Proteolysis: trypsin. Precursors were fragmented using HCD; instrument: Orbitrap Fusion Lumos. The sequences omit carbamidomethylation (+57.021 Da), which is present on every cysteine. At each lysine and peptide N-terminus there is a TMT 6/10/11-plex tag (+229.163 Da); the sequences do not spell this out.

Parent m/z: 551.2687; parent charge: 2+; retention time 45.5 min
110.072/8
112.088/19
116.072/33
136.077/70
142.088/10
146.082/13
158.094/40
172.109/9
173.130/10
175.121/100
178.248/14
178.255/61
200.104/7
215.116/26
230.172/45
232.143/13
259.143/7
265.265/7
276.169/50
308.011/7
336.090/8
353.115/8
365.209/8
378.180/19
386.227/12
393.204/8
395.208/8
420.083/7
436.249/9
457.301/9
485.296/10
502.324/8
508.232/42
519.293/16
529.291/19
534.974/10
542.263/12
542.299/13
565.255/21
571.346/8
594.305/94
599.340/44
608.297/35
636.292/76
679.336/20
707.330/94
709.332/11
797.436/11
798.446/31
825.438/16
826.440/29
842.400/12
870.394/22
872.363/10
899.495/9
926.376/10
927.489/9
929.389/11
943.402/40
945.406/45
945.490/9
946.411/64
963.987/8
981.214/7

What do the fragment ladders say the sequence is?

A neutral mass of 1100.523 Da follows from the precursor at m/z 551.2687 with charge 2+.

With water plus a proton (19.018) as the starting point, the y ladder from the C-terminus reads:
y1 175.121: +156.103 = R
y2 232.143: +57.022 = G
y3 395.208: +163.065 = Y
y? 594.305: +199.097 = a gap, perhaps A + Q
y? 709.332: +115.027 = D
Between the last y ion and the whole peptide (MH+): 392.20 = M(+31.99) with the terminal +229.16

b series, N-terminal residue first, counted from a proton (1.007):
b1 393.204: +392.197 = M(+31.99) with the terminal +229.16
b2 508.232: +115.028 = D
b3 565.255: +57.023 = G
b4 636.292: +71.037 = A
b5 707.330: +71.038 = A
b6 870.394: +163.064 = Y
The last b ion falls 213.13 short of MH+ minus water, which corresponds to a gap, perhaps G + R, or N + V

The peptide comes out as M(diox)DGAAYGR, calculated mass 1100.512 Da.

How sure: probable
Peaks accounted for: 112.088 imm. R-NH3; 136.077 imm. Y; 158.094 y1-NH3; 175.121 y1; 200.104 internal-GAA; 215.116 y2-NH3; 230.172 whole tag; 232.143 y2; 365.209 a1; 378.180 y3-NH3; 393.204 b1; 395.208 y3; 508.232 b2; 542.263 precursor-H2O++; 565.255 b3; 594.305 y6; 608.297 a4; 636.292 b4; 679.336 a5; 707.330 b5; 709.332 y7; 842.400 a6; 870.394 b6